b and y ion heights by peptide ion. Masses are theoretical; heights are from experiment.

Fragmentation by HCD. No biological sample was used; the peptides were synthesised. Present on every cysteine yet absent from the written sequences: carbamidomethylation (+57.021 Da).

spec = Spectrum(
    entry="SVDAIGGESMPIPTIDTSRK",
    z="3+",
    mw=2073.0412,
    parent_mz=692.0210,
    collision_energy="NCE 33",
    masses=[147.113, 187.108, 302.135, 373.172, 390.246, 459.256, 486.256, 491.294, 515.798, 564.325, 606.321, 629.845, 673.361, 719.405, 766.393, 794.904, 816.373, 820.452, 851.446, 917.505, 944.478, 947.414, 1030.589, 1127.642, 1258.682, 1345.714],
    heights=[9, 214, 493, 389, 10, 304, 34, 103, 13, 104, 122, 35, 16, 56, 16, 186, 31, 68, 54, 999, 54, 12, 54, 785, 47, 45],
    ann=["y1", "b2", "b3", "b4", "y3", "y8 2+", "b5", "y4", "y9 2+", "y10 2+", "y5", "y11 2+", "y12 2+", "y6", "y14 2+", "y15 2+", "b9", "y7", "y16 2+", "y8", "y18 2+", "b10", "y9", "y10", "y11", "y12"]
)

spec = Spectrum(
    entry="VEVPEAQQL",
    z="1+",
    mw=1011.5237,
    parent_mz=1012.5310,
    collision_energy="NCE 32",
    masses=[229.118, 260.160, 388.219, 459.256, 625.319, 685.352, 753.378, 784.420],
    heights=[588, 288, 128, 94, 141, 999, 67, 141],
    ann=["b2", "y2", "y3", "y4", "b6", "y6", "b7", "y7"]
)

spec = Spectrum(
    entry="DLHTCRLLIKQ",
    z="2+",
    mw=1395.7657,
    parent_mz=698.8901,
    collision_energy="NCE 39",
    masses=[147.076, 229.118, 275.171, 366.177, 388.255, 392.182, 448.724, 467.225, 505.266, 561.808, 584.835, 783.357, 896.441, 930.555, 1009.525, 1031.603, 1122.609, 1168.662, 1250.704],
    heights=[999, 80, 778, 576, 63, 522, 634, 126, 257, 35, 116, 298, 214, 267, 487, 667, 185, 138, 86],
    ann=["y1", "b2", "y2", "b3", "y3", "b6 2+", "b7 2+", "b4", "b8 2+", "b9 2+", "y9 2+", "b6", "b7", "y7", "b8", "y8", "b9", "y9", "b10"]
)

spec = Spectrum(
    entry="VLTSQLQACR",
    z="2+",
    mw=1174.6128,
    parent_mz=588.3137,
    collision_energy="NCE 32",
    masses=[175.119, 213.160, 314.207, 324.168, 335.150, 388.198, 401.239, 406.187, 431.714, 482.237, 529.298, 534.245, 538.779, 642.382, 647.329, 770.441, 775.388, 862.420, 963.468, 1076.552],
    heights=[86, 435, 92, 6, 87, 36, 8, 247, 33, 45, 26, 388, 19, 15, 456, 5, 219, 449, 999, 73],
    ann=["y1", "b2", "b3", "y5 2+", "y2", "y6 2+", "b4", "y3", "y7 2+", "y8 2+", "b5", "y4", "y9 2+", "b6", "y5", "b7", "y6", "y7", "y8", "y9"]
)

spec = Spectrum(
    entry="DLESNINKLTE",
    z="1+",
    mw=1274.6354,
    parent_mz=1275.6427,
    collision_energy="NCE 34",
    masses=[148.060, 229.118, 249.108, 358.161, 445.193, 490.287, 559.236, 604.330, 672.320, 717.414, 786.363, 914.458, 918.489, 1027.542, 1047.532, 1128.589, 1160.616],
    heights=[42, 528, 86, 718, 249, 606, 518, 499, 968, 144, 166, 137, 134, 999, 64, 229, 96],
    ann=["y1", "b2", "y2", "b3", "b4", "y4", "b5", "y5", "b6", "y6", "b7", "b8", "y8", "b9", "y9", "b10", "y10"]
)

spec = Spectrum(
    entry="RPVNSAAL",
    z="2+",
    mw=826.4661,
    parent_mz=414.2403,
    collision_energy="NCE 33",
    masses=[132.102, 203.139, 234.140, 254.161, 277.656, 313.174, 353.230, 467.272, 554.305, 625.342, 696.379],
    heights=[772, 398, 18, 56, 91, 31, 77, 186, 750, 999, 677],
    ann=["y1", "y2", "b4 2+", "b2", "b5 2+", "b6 2+", "b3", "b4", "b5", "b6", "b7"]
)

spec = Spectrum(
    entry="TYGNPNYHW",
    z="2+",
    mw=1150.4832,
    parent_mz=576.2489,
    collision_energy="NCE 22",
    masses=[205.097, 265.118, 322.140, 342.156, 358.661, 436.183, 474.204, 525.725, 619.262, 716.315, 830.358, 887.379, 1050.443],
    heights=[125, 403, 69, 54, 39, 167, 25, 77, 23, 514, 102, 999, 28],
    ann=["y1", "b2", "b3", "y2", "y5 2+", "b4", "b8 2+", "y8 2+", "y4", "y5", "y6", "y7", "y8"]
)